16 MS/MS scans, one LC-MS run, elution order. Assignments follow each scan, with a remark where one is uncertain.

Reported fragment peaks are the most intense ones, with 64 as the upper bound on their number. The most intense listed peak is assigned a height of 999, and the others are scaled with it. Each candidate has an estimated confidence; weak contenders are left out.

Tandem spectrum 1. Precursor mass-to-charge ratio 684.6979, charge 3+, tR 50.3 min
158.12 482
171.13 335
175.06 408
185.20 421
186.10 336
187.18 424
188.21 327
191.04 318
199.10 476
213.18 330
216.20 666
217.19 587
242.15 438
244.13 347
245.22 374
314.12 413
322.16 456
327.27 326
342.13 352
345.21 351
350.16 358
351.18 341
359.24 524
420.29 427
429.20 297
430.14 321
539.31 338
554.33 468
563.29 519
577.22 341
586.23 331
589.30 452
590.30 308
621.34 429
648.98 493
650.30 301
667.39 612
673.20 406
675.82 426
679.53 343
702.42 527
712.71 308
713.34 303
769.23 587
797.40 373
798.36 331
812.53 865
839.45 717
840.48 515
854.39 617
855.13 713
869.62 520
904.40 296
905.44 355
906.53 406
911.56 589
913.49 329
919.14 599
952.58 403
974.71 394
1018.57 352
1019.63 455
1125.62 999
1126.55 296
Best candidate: NTQ[Deamidated]GILKDTQIHLDDALR - unlikely, 35%; else NTQ[Deamidated]GILKDTQLHLDDAIR - unlikely, 35%; else N[Deamidated]TQGILKDTQIHLDDALR - unlikely, 25%
Ion assignments (top candidate):
* 175.06 = y1
* 359.24 = y3
* 589.30 = y5
* 702.42 = y6
* 839.45 = y7
* 952.58 = y8
* 648.98 = y11^2
* 713.34 = y12^2
* 854.39 = y15^2
* 919.14 = y16^2
* 216.20 = b2
* 345.21 = b3
* 675.82 = b12^2

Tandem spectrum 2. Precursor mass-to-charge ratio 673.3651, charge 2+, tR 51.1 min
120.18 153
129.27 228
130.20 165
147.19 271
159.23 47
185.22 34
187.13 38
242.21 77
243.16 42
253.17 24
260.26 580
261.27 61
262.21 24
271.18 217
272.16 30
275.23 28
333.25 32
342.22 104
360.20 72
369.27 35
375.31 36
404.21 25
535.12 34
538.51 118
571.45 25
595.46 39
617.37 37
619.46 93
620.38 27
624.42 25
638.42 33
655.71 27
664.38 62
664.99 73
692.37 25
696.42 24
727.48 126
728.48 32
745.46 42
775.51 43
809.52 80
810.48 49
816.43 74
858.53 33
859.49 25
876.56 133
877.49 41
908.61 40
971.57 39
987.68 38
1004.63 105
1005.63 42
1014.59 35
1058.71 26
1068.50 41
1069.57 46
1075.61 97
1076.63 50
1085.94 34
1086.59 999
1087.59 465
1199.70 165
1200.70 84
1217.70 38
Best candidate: [Formyl]-LEAQTRPFDLK - probable, 85%; else none of these - unlikely, 15%
Chemical formula: C60H96N16O19; Error: +8.8 ppm; Matched intensity: 77%; Protein: Myosin-7 (MYH7, P12883); Stretches of unproven order: L1-E2, P7-F8
Ion assignments:
* 147.19 = y1
* 260.26 = y2
* 375.31 = y3
* 619.46 = y5
* 775.51 = y6
* 876.56 = y7
* 1004.63 = y8
* 1075.61 = y9
* 538.51 = y9^2
* 271.18 = b2
* 342.22 = b3
* 571.45 = b5
* 727.48 = b6
* 971.57 = b8
* 1086.59 = b9
* 1199.70 = b10
* 129.27 = y1-H2O
* 242.21 = y2-H2O
* 858.53 = y7-H2O
* 987.68 = y8-NH3
* 253.17 = b2-H2O
* 1068.50 = b9-H2O
* 1069.57 = b9-NH3
* 664.38 = precursor-H2O^2
* 120.18 = imm(F)
* 620.38 = y5 iso1
* 728.48 = b6 iso1
* 877.49 = y7 iso1
* 1005.63 = y8 iso1
* 1076.63 = y9 iso1
* 1087.59 = b9 iso1
* 1200.70 = b10 iso1

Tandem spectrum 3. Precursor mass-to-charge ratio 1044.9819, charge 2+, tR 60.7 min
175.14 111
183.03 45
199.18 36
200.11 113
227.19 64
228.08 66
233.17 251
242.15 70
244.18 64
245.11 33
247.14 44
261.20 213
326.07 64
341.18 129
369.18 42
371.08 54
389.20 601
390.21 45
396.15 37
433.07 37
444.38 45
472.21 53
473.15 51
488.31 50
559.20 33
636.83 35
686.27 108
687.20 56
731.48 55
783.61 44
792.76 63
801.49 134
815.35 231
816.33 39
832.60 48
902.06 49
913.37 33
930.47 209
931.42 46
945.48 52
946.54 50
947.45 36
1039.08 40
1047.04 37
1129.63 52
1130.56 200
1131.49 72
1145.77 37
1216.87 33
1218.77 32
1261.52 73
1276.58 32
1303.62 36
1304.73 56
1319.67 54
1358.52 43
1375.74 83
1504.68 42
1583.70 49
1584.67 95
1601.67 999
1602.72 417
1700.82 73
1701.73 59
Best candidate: FIQVPENMSIDEGRFC[Trioxidation]R - probable, 90%
Chemical formula: C88H137N25O30S2; Error: +4.2 ppm; Matched intensity: 73%; Protein: Myotilin (MYOT, Q9UBF9); Stretches of unproven order: F1-I2, E6-N7, S9-I10, G13-R14
Ion assignments:
* 175.14 = y1
* 326.07 = y2
* 473.15 = y3
* 686.27 = y5
* 815.35 = y6
* 930.47 = y7
* 1130.56 = y9
* 1261.52 = y10
* 1504.68 = y12
* 1601.67 = y13
* 801.49 = y13^2
* 1700.82 = y14
* 261.20 = b2
* 389.20 = b3
* 488.31 = b4
* 913.37 = y7-NH3
* 1358.52 = y11-NH3
* 1583.70 = y13-H2O
* 1584.67 = y13-NH3
* 244.18 = b2-NH3
* 371.08 = b3-H2O
* 233.17 = a2
* 1375.74 = y11 or a12
* 390.21 = b3 iso1
* 687.20 = y5 iso1
* 816.33 = y6 iso1
* 931.42 = y7 iso1
* 1131.49 = y9 iso1
* 1602.72 = y13 iso1
* 1701.73 = y14 iso1

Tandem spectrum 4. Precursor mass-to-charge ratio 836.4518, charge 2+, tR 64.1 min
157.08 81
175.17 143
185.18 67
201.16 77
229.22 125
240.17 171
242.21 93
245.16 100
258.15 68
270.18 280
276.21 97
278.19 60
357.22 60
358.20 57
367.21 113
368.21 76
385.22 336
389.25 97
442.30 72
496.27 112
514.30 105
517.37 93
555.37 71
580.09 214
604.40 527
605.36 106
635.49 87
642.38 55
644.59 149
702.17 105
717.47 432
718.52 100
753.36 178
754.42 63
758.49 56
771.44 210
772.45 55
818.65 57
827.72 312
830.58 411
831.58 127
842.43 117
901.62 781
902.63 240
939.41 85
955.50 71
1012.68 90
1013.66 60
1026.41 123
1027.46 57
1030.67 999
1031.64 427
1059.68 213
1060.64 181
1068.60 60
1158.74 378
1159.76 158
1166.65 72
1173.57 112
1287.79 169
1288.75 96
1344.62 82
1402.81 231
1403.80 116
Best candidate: [Formyl]-QLDEKEALISQLTR - probable, 85%; else none of these - unlikely, 15%
Chemical formula: C71H122N20O26; Error: +3.1 ppm; Matched intensity: 82%; Protein: Myosin-7 (MYH7, P12883); Stretches of unproven order: none
Ion assignments:
* 175.17 = y1
* 276.21 = y2
* 389.25 = y3
* 517.37 = y4
* 604.40 = y5
* 717.47 = y6
* 830.58 = y7
* 901.62 = y8
* 1030.67 = y9
* 1158.74 = y10
* 580.09 = y10^2
* 1287.79 = y11
* 644.59 = y11^2
* 1402.81 = y12
* 702.17 = y12^2
* 758.49 = y13^2
* 157.08 = b1
* 270.18 = b2
* 385.22 = b3
* 514.30 = b4
* 642.38 = b5
* 771.44 = b6
* 842.43 = b7
* 955.50 = b8
* 1068.60 = b9
* 258.15 = y2-H2O
* 442.30 = y8-H2O^2
* 1012.68 = y9-H2O
* 635.49 = y11-H2O^2
* 367.21 = b3-H2O
* 496.27 = b4-H2O
* 753.36 = b6-H2O
* 242.21 = a2
* 357.22 = a3
* 827.72 = precursor-H2O^2
* 605.36 = y5 iso1
* 718.52 = y6 iso1
* 772.45 = b6 iso1
* 831.58 = y7 iso1
* 902.63 = y8 iso1
* 1031.64 = y9 iso1
* 1159.76 = y10 iso1
* 1288.75 = y11 iso1
* 1403.80 = y12 iso1

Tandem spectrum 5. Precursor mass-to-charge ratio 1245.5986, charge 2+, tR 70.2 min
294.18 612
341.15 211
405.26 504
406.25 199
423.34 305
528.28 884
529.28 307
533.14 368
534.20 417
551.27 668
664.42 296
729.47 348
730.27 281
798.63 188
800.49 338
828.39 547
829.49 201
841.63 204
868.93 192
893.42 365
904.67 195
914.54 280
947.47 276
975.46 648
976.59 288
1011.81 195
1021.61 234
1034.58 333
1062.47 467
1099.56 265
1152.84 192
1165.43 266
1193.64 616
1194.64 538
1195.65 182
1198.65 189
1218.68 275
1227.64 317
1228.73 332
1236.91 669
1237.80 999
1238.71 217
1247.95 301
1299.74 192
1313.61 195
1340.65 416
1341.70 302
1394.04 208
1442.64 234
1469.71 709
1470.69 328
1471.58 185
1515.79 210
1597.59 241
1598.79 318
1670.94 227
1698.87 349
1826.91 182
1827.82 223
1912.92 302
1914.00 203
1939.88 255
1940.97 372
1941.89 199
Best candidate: RAGGAN[Deamidated]SNVFSMFEQTQIQEFK - probable, 85%; else none of these - unlikely, 15%
Chemical formula: C108H164N30O36S; Error: +7.3 ppm; Matched intensity: 59%; Protein: Myosin regulatory light chain 2, ventricular/cardiac muscle isoform (MYL2, P10916); Stretches of unproven order: R1-N6, S7-N8, F21-K22
Ion assignments:
* 294.18 = y2
* 423.34 = y3
* 551.27 = y4
* 664.42 = y5
* 893.42 = y7
* 1021.61 = y8
* 1515.79 = y12
* 528.28 = b6
* 729.47 = b8
* 828.39 = b9
* 975.46 = b10
* 1062.47 = b11
* 1193.64 = b12
* 1340.65 = b13
* 1469.71 = b14
* 1597.59 = b15
* 1698.87 = b16
* 1826.91 = b17
* 1939.88 = b18
* 1034.58 = b19^2
* 405.26 = y3-H2O
* 947.47 = a10
* 1236.91 = precursor-H2O^2
* 529.28 = b6 iso1
* 829.49 = b9 iso1
* 976.59 = b10 iso1
* 1194.64 = b12 iso1
* 1341.70 = b13 iso1
* 1470.69 = b14 iso1
* 1827.82 = b17 iso1
* 1940.97 = b18 iso1

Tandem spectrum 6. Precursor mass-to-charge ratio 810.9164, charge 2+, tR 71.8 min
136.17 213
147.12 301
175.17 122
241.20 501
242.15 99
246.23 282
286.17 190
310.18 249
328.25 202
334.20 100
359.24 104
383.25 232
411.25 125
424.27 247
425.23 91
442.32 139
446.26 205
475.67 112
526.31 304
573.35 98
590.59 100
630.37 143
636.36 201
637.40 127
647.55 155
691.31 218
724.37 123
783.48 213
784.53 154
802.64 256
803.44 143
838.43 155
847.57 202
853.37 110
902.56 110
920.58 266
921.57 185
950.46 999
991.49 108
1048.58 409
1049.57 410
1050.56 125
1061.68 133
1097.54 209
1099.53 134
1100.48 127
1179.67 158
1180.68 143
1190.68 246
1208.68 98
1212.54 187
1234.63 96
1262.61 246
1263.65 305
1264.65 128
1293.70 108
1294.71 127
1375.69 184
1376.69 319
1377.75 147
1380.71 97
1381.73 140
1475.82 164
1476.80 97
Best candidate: [Formyl]-VLSNMGAHFGGYLVK - probable, 90%
Chemical formula: C74H113N19O20S; Error: +3.2 ppm; Matched intensity: 46%; Protein: Troponin T, slow skeletal muscle (TNNT1, P13805); Stretches of unproven order: V1-L2
Ion assignments:
* 147.12 = y1
* 246.23 = y2
* 359.24 = y3
* 636.36 = y6
* 783.48 = y7
* 920.58 = y8
* 991.49 = y9
* 1048.58 = y10
* 1179.67 = y11
* 590.59 = y11^2
* 1293.70 = y12
* 647.55 = y12^2
* 1380.71 = y13
* 241.20 = b2
* 328.25 = b3
* 442.32 = b4
* 573.35 = b5
* 630.37 = b6
* 838.43 = b8
* 1099.53 = b11
* 1262.61 = b12
* 1375.69 = b13
* 902.56 = y8-H2O
* 1475.82 = y14-H2O
* 310.18 = b3-H2O
* 424.27 = b4-H2O
* 1234.63 = a12
* 136.17 = imm(Y)
* 921.57 = y8 iso1
* 1180.68 = y11 iso1

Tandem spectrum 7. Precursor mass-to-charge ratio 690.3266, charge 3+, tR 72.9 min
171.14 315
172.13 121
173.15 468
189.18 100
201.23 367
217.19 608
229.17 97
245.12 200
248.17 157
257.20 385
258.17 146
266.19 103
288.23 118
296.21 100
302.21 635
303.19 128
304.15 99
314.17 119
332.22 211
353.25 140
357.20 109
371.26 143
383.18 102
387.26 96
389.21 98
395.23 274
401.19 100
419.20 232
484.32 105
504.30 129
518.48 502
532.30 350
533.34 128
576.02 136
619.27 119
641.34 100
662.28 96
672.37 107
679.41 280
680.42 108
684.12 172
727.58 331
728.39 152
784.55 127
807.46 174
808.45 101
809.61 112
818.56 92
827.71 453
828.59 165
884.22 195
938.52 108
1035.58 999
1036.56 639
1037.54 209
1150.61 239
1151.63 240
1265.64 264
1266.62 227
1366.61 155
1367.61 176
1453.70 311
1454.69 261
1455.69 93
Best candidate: GLMISLSTDDPMQ[Deamidated]FHFTK - possible, 50%; else GLMISLSTDDPMQFHFTK selected as M+1 - unlikely, 5%; else none of these - possible, 45%
Deamidation and a 13C precursor both add about 1 Da.
Ion assignments (top candidate):
* 248.17 = y2
* 395.23 = y3
* 532.30 = y4
* 679.41 = y5
* 808.45 = y6
* 1036.56 = y8
* 1151.63 = y9
* 1367.61 = y11
* 727.58 = y12^2
* 784.55 = y13^2
* 827.71 = y14^2
* 171.14 = b2
* 302.21 = b3
* 484.32 = b5-H2O
* 387.26 = a4
* 533.34 = y4 iso1
* 680.42 = y5 iso1
* 1037.54 = y8 iso1

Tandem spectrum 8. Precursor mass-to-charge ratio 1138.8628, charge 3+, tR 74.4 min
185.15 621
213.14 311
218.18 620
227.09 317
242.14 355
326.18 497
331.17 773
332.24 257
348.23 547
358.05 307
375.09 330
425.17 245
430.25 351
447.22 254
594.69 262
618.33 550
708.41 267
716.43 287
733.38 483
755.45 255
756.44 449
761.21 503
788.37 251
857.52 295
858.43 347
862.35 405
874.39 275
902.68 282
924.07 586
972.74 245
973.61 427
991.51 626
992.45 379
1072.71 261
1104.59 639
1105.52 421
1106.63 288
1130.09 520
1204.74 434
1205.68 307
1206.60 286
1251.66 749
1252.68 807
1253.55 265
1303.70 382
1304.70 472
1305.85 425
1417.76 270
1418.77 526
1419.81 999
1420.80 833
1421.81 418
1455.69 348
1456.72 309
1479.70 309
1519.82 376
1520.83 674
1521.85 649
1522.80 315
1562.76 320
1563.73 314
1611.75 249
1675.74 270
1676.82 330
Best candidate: IVTNYFSAHDNDANLQMDIFLEEDGNVNSK selected as M+1 - likely, 80%; else none of these - unlikely, 20%
Ion assignments:
* 348.23 = y3
* 447.22 = y4
* 618.33 = y6
* 733.38 = y7
* 862.35 = y8
* 991.51 = y9
* 1104.59 = y10
* 1251.66 = y11
* 1479.70 = y13
* 213.14 = b2
* 1562.76 = b14
* 1675.74 = b15
* 902.68 = b16^2
* 185.15 = a2
* 992.45 = y9 iso1
* 1105.52 = y10 iso1
* 1563.73 = b14 iso1
* 1676.82 = b15 iso1

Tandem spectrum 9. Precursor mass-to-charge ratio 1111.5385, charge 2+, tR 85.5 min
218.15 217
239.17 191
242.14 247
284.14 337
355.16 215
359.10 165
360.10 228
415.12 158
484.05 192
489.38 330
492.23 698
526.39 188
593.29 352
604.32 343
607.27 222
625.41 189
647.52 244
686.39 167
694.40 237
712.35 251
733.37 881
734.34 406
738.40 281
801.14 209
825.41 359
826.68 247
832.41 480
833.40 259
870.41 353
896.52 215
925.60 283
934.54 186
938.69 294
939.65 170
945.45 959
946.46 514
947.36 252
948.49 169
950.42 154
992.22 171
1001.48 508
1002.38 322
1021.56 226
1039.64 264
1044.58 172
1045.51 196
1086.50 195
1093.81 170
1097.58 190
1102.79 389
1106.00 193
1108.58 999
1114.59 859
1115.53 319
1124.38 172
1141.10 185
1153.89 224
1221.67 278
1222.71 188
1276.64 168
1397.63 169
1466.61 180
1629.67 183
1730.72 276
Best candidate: [Formyl]-NVIHTYNMLPDAMSFELAK - probable, 85%; else none of these - unlikely, 15%
Chemical formula: C99H152N24O30S2; Error: +3.5 ppm; Matched intensity: 47%; Protein: Nebulin (NEB, P20929); Stretches of unproven order: N1-V2, P10-D11, F15-L17, A18-K19
Ion assignments:
* 218.15 = y2
* 607.27 = y5
* 694.40 = y6
* 825.41 = y7
* 896.52 = y8
* 1108.58 = y10
* 1221.67 = y11
* 1466.61 = y13
* 1629.67 = y14
* 1730.72 = y15
* 934.54 = y16^2
* 242.14 = b2
* 355.16 = b3
* 492.23 = b4
* 593.29 = b5
* 870.41 = b7
* 1001.48 = b8
* 1114.59 = b9
* 1397.63 = b12
* 925.60 = y16-H2O^2
* 738.40 = b6-H2O
* 1097.58 = b9-NH3
* 1086.50 = a9
* 1102.79 = precursor-H2O^2
* 1002.38 = b8 iso1
* 1115.53 = b9 iso1
* 1222.71 = y11 iso1

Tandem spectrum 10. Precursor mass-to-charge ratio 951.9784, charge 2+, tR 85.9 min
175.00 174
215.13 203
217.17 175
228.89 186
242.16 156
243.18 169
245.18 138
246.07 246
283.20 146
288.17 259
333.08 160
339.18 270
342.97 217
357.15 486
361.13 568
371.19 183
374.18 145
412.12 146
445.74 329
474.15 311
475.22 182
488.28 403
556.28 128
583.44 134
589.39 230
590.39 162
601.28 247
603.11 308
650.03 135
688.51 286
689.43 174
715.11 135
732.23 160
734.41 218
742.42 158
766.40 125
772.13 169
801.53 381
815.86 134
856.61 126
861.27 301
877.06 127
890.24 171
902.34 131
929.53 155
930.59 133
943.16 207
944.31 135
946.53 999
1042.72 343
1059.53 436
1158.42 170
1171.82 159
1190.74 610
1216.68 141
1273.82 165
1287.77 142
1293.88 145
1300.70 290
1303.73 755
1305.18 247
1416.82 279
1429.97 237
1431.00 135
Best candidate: [Formyl]-C[Carbamidomethyl]GDLEEELKIVTNNLK - probable, 85%; else none of these - unlikely, 15%
Chemical formula: C80H135N21O30S; Error: +0.9 ppm; Matched intensity: 34%; Protein: Tropomyosin beta chain (TPM2, P07951); Stretches of unproven order: C1-G2, N14-K16
Ion assignments:
* 374.18 = y3
* 488.28 = y4
* 589.39 = y5
* 688.51 = y6
* 801.53 = y7
* 929.53 = y8
* 1042.72 = y9
* 1171.82 = y10
* 1300.70 = y11
* 772.13 = y13^2
* 246.07 = b2
* 361.13 = b3
* 474.15 = b4
* 603.11 = b5
* 732.23 = b6
* 861.27 = b7
* 242.16 = y2-H2O
* 243.18 = y2-NH3
* 333.08 = a3
* 943.16 = precursor-H2O^2

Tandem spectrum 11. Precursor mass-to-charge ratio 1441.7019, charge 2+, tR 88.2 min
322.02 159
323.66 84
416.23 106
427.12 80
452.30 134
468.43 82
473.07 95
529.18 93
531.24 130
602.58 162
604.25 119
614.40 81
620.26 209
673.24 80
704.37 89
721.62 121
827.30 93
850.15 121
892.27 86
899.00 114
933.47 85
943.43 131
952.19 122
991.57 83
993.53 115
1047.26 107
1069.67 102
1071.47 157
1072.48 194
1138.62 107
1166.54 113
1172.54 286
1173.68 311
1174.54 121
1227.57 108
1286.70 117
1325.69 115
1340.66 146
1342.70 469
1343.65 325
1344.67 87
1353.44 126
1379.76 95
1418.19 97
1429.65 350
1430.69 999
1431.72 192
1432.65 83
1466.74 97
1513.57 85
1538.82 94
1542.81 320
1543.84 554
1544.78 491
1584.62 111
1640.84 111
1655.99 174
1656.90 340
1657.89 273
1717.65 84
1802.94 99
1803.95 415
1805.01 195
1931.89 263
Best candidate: ASFTNVTETQ[Deamidated]FIISGLTQNSQYEFR - likely, 65%; else ASFTNVTETQFIISGLTQ[Deamidated]NSQYEFR - unlikely, 25%
Same sequence; the site is what is uncertain.
Protein: Titin (TTN, Q8WZ42)
Ion assignments (top candidate):
* 614.40 = y4
* 943.43 = y7
* 1071.47 = y8
* 1172.54 = y9
* 1342.70 = y11
* 1429.65 = y12
* 1542.81 = y13
* 1802.94 = y15
* 1931.89 = y16
* 620.26 = b6
* 1227.57 = b11
* 1340.66 = b12
* 1325.69 = y11-NH3
* 1072.48 = y18-H2O^2
* 704.37 = b7-NH3
* 933.47 = b9-H2O
* 1343.65 = y11 iso1

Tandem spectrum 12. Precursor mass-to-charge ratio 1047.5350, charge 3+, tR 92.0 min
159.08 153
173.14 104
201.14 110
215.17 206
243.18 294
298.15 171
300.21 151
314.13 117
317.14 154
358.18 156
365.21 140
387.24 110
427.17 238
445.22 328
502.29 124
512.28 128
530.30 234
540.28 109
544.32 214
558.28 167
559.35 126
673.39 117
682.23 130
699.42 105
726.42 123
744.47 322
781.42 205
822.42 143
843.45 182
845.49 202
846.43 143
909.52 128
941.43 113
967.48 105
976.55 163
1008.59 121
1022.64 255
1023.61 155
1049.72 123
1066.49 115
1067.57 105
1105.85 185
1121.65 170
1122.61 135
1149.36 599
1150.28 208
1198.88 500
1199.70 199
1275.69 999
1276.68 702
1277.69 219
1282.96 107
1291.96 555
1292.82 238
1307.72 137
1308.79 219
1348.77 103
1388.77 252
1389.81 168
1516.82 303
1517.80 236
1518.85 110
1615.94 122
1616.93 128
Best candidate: LEDSLWVSLTDQHVQLPMAMTAENLAVK selected as M+1 - possible, 50%; else LEDSLWVSLTDQ[Deamidated]HVQLPMAMTAENLAVK - unlikely, 15%; else LEDSLWVSLTDQHVQ[Deamidated]LPMAMTAENLAVK - unlikely, 15%; else none of these - unlikely, 20%
Protein: 3-ketoacyl-CoA thiolase, mitochondrial (ACAA2, P42765)
Ion assignments (top candidate):
* 317.14 = y3
* 544.32 = y5
* 673.39 = y6
* 744.47 = y7
* 845.49 = y8
* 976.55 = y9
* 1275.69 = y12
* 1388.77 = y13
* 1516.82 = y14
* 1615.94 = y15
* 941.43 = y17^2
* 1105.85 = y20^2
* 1149.36 = y21^2
* 1291.96 = y23^2
* 243.18 = b2
* 358.18 = b3
* 445.22 = b4
* 558.28 = b5
* 843.45 = b7
* 300.21 = y3-NH3
* 427.17 = b4-H2O
* 540.28 = b5-H2O
* 215.17 = a2
* 530.30 = a5
* 726.42 = b6-H2O or y7-H2O
* 1198.88 = y22^2 or b21^2
* 159.08 = imm(W)
* 1276.68 = y12 iso1
* 1389.81 = y13 iso1
* 1517.80 = y14 iso1
* 1616.93 = y15 iso1

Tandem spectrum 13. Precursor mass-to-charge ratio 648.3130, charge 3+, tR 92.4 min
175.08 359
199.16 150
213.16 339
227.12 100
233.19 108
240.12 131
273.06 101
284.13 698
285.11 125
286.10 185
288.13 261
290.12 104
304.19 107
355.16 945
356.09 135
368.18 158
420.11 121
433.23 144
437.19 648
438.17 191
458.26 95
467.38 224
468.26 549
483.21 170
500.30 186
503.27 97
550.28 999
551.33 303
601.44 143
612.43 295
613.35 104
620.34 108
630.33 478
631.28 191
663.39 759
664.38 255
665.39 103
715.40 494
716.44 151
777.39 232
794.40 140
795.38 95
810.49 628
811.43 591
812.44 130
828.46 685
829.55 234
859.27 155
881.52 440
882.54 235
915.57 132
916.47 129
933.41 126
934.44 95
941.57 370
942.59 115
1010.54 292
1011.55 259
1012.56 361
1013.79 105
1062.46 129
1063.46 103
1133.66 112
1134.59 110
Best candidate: EQQDEFK[Formyl]EAFLLFDR - probable, 90%
Chemical formula: C88H127N21O29; Error: +3.2 ppm; Matched intensity: 44%; Protein: Myosin light chain 1/3, skeletal muscle isoform (MYL1, P05976); Stretches of unproven order: E1-E5
Ion assignments:
* 175.08 = y1
* 290.12 = y2
* 437.19 = y3
* 550.28 = y4
* 663.39 = y5
* 810.49 = y6
* 881.52 = y7
* 1010.54 = y8
* 630.33 = b5
* 777.39 = b6
* 933.41 = b7
* 467.38 = b7^2
* 1062.46 = b8
* 240.12 = b2-H2O
* 368.18 = b3-H2O
* 483.21 = b4-H2O
* 458.26 = b7-H2O^2
* 438.17 = y3 iso1
* 551.33 = y4 iso1
* 631.28 = b5 iso1
* 664.38 = y5 iso1
* 882.54 = y7 iso1
* 934.44 = b7 iso1
* 1063.46 = b8 iso1

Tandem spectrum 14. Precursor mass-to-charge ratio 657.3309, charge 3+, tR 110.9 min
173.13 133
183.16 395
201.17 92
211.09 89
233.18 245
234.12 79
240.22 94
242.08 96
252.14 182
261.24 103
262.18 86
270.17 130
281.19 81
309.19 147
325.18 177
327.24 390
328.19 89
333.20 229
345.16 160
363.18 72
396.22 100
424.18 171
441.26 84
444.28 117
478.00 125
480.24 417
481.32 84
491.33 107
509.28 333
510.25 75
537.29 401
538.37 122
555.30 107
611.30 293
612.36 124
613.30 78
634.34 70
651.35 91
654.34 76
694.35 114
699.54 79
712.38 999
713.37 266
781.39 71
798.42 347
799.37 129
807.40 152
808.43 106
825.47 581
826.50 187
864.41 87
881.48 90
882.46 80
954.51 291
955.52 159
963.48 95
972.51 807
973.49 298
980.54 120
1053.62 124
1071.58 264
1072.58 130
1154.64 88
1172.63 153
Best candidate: EASGPINFT[Dehydrated]VFLTMFGEK - possible, 45%; else EAS[Dehydrated]GPINFTVFLTMFGEK - unlikely, 25%; else E[Dehydrated]ASGPINFTVFLTMFGEK - unlikely, 5%; else none of these - unlikely, 25%
Same sequence; the site is what is uncertain.
Ion assignments (top candidate):
* 333.20 = y3
* 480.24 = y4
* 611.30 = y5
* 712.38 = y6
* 825.47 = y7
* 972.51 = y8
* 1071.58 = y9
* 1154.64 = y10
* 201.17 = b2
* 345.16 = b4
* 555.30 = b6
* 694.35 = y6-H2O
* 807.40 = y7-H2O
* 954.51 = y8-H2O
* 699.54 = y12-H2O^2
* 183.16 = b2-H2O
* 270.17 = b3-H2O
* 327.24 = b4-H2O
* 424.18 = b5-H2O
* 537.29 = b6-H2O
* 798.42 = b8-H2O
* 881.48 = b9-H2O
* 441.26 = b9-H2O^2
* 980.54 = b10-H2O
* 173.13 = a2
* 481.32 = y4 iso1
* 538.37 = b6-H2O iso1
* 612.36 = y5 iso1
* 713.37 = y6 iso1
* 826.50 = y7 iso1
* 973.49 = y8 iso1
* 1072.58 = y9 iso1

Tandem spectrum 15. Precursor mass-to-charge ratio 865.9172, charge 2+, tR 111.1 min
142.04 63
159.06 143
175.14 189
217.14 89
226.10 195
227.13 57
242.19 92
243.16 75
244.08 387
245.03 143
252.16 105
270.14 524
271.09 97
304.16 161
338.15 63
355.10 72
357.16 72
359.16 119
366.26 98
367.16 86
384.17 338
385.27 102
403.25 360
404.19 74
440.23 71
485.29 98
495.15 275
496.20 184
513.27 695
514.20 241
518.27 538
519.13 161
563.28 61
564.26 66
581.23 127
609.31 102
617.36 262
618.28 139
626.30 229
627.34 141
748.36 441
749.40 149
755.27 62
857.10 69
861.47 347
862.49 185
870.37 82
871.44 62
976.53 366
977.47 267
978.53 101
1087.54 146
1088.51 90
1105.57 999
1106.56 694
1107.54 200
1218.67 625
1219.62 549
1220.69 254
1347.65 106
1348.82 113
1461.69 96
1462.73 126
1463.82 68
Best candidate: [Formyl]-LQNEIEDLMVDVER - likely, 80%; else none of these - unlikely, 20%
Ion assignments:
* 175.14 = y1
* 304.16 = y2
* 403.25 = y3
* 518.27 = y4
* 617.36 = y5
* 748.36 = y6
* 861.47 = y7
* 976.53 = y8
* 1105.57 = y9
* 1218.67 = y10
* 1347.65 = y11
* 1461.69 = y12
* 142.04 = b1
* 270.14 = b2
* 384.17 = b3
* 513.27 = b4
* 626.30 = b5
* 755.27 = b6
* 870.37 = b7
* 1087.54 = y9-H2O
* 252.16 = b2-H2O
* 366.26 = b3-H2O
* 495.15 = b4-H2O
* 609.31 = b5-NH3
* 242.19 = a2
* 485.29 = a4
* 857.10 = precursor-H2O^2
* 404.19 = y3 iso1
* 514.20 = b4 iso1
* 519.13 = y4 iso1
* 618.28 = y5 iso1
* 749.40 = y6 iso1
* 862.49 = y7 iso1
* 977.47 = y8 iso1
* 1106.56 = y9 iso1
* 1219.62 = y10 iso1

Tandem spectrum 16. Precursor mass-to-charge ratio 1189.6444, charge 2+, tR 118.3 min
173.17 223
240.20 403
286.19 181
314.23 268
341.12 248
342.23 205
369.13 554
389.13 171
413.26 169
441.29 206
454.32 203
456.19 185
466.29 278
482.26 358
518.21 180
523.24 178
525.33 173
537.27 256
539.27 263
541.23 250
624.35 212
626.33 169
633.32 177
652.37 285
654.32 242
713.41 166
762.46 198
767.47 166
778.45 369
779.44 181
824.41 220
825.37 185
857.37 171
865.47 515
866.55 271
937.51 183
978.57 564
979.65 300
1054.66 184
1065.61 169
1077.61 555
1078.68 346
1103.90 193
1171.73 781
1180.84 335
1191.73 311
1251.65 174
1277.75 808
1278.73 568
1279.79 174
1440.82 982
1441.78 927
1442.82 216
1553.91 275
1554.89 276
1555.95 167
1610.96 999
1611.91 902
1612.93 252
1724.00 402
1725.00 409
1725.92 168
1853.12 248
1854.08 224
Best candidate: TALPAAELGLYSLVLSGALAYAGR selected as M+1 - possible, 55%; else none of these - possible, 45%
Ion assignments:
* 466.29 = y4
* 537.27 = y5
* 778.45 = y8
* 865.47 = y9
* 978.57 = y10
* 1077.61 = y11
* 1277.75 = y13
* 1440.82 = y14
* 1553.91 = y15
* 1610.96 = y16
* 1724.00 = y17
* 1853.12 = y18
* 173.17 = b2
* 286.19 = b3
* 454.32 = b5
* 525.33 = b6
* 654.32 = b7
* 767.47 = b8
* 824.41 = b9
* 937.51 = b10
* 633.32 = y6-NH3
* 626.33 = a7
* 779.44 = y8 iso1
* 866.55 = y9 iso1
* 979.65 = y10 iso1
* 1078.68 = y11 iso1
* 1278.73 = y13 iso1
* 1441.78 = y14 iso1
* 1554.89 = y15 iso1
* 1611.91 = y16 iso1
* 1725.00 = y17 iso1
* 1854.08 = y18 iso1

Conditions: The sample comes from Homo sapiens. Conditions of this sample: material: skeletal muscle biopsy; clinical group: healthy (no neuromuscular disorder); extract: whole tissue protein lysate, tryptic digest. The peptides result from digestion with trypsin. Fragmentation was carried out by HCD, with Orbitrap Fusion Lumos as the instrument. Fragment masses are of low resolution, good to about 0.5 m/z.